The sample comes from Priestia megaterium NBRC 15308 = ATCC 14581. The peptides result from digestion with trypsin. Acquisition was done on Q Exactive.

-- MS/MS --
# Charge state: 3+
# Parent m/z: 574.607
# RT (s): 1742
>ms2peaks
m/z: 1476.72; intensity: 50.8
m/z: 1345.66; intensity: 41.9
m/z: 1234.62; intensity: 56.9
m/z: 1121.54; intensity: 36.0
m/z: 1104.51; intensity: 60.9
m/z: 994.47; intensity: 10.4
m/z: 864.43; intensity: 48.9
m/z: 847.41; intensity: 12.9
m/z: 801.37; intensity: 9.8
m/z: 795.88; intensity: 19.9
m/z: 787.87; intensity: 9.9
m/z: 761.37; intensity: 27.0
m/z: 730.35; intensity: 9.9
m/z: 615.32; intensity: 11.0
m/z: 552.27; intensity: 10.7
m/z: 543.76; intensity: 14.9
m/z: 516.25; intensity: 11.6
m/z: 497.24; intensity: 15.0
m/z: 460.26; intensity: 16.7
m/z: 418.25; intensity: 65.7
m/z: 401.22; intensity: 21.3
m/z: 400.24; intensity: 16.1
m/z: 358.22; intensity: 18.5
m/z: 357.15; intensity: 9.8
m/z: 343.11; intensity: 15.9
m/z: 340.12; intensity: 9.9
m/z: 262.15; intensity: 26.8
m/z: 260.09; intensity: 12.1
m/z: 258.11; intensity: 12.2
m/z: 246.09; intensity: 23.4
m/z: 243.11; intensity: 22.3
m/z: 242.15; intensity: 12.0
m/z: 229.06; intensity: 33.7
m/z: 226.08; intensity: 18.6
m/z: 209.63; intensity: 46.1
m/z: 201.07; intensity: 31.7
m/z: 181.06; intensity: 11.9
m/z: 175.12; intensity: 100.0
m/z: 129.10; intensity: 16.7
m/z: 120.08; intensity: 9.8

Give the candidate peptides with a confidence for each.
* MNNQLQETMVDSRR, 99%

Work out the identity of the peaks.
175.12 y1; 418.25 y3; 1104.51 y9-NH3; 1234.62 y10; 1476.72 y12; 864.43 y7; 209.63 y3++; 1345.66 y11-NH3; 1121.54 y9; 229.06 b2-NH3; 246.09 b2; 243.11 int. NQ; 401.22 y3-NH3; 795.88 y13++; 400.24 y3-H2O; 343.11 b3-NH3; 497.24 y8++; 847.41 y7-NH3; 258.11 int. QE; 242.15 int. QL; 516.25 y4-NH3; 615.32 y5-NH3; 552.27 y9-H2O++; 730.35 y12-NH3++; 357.15 int. NNQ

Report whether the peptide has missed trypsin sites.
Yes; the enzyme missed 1, after R13.